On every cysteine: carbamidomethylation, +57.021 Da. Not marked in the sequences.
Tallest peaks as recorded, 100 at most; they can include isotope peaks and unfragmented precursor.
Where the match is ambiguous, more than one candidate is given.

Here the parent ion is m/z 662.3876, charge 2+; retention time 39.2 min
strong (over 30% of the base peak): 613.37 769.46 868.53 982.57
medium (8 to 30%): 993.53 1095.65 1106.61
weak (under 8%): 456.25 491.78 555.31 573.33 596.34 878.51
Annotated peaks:
456.25	b(4)
491.78	y(8)^2+
555.31	b(5)
596.34	y(5)-17
613.37	y(5)
769.46	y(6)
868.53	y(7)
982.57	y(8)
1095.65	y(9)
Match: DIINVK[Formyl]PLIDR
Certainty: 0.90
Modifications: formylation on K6
Formula: C59H102N16O18
Precursor error: +3.7 ppm
Explained intensity: 92%
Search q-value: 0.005
Order taken from the database: D1-I2, P7-R11

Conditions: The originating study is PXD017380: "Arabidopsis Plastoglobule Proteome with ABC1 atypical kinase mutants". The sample was prepared from Arabidopsis thaliana. Sample conditions: strain: Col-0; time: 2.5 weeks growth; medium: soil, 16 hour photoperiod. The sample was digested using trypsin. Run on Q Exactive.